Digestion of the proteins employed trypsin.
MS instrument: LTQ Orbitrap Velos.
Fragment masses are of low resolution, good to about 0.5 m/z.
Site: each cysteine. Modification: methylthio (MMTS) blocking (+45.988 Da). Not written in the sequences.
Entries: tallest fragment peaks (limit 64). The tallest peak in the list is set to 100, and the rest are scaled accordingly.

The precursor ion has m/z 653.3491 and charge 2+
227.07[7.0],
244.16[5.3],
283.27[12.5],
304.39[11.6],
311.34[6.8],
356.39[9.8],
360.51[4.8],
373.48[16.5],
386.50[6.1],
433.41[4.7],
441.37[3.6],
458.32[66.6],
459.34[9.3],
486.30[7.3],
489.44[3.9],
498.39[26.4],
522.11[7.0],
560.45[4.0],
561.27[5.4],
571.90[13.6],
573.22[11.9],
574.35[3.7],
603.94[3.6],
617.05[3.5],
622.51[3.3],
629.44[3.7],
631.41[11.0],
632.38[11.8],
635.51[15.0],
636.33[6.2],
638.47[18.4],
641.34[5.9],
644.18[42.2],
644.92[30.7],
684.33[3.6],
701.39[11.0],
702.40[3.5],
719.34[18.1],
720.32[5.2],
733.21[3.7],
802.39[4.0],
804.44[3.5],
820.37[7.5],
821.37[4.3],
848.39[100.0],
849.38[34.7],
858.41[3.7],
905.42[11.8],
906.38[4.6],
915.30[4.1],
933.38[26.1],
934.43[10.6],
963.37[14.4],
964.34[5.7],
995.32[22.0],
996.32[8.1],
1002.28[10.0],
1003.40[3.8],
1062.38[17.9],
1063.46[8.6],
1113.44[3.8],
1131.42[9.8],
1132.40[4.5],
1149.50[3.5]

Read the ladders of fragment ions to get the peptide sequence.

The precursor has m/z 653.3491 and charge 2+, which gives a neutral mass of 1304.684 Da.

y series | from C-terminus | start H2O + H+ (19.018):
y 486.30: +467.28 = a stretch of undetermined residues
y 573.22: +86.92 = S
y 701.39: +128.17 = K/Q
y 848.39: +147.00 = F
y 963.37: +114.98 = D
y 1062.38: +99.01 = V
From the final y ion to the whole peptide (MH+): 243.31 = tentatively D + K/Q, or E + N, or G + W, or R + S, order unknown

b series, read from the N-terminus, beginning at a proton (1.007):
b2 244.16: +243.15 = tentatively D + K/Q, or E + N, or G + W, or R + S, order unknown
b4 458.32: +214.16 = tentatively D + V, or L/I + T, order unknown
b6 733.21: +274.89 = tentatively F + K/Q, or K/Q + M(+15.99), order unknown
b7 820.37: +87.16 = S
b8 933.38: +113.01 = L/I
b10 1131.42: +198.04 = tentatively P + T, or V + V, order unknown
From the last b ion to the whole peptide (MH+, less water): 156.26 = R

These singly charged ions give only part of the sequence: {243.15}VDF(K/Q)SL{198.04}R. Leu and Ile weigh the same, so both are written L.

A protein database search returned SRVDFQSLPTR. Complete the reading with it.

The gap of 243.15 is SR, calculated 243.133.
The gap of 198.04 is PT, calculated 198.100.
Peptide mass: 1304.684 Da (calculated).

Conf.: 99%
Peak annotations: 227.07 b2-NH3 | 244.16 b2 | 458.32 b4 | 459.34 b4 isotope | 486.30 y4 | 573.22 y5 | 574.35 y5 isotope | 644.18 precursor-H2O++ | 684.33 y6-NH3 | 701.39 y6 | 702.40 y6 isotope | 733.21 b6 | 802.39 b7-H2O | 820.37 b7 | 821.37 b7 isotope | 848.39 y7 | 849.38 y7 isotope | 905.42 a8 | 915.30 b8-H2O | 933.38 b8 | 934.43 b8 isotope | 963.37 y8 | 964.34 y8 isotope | 1062.38 y9 | 1063.46 y9 isotope | 1113.44 b10-H2O | 1131.42 b10 | 1132.40 b10 isotope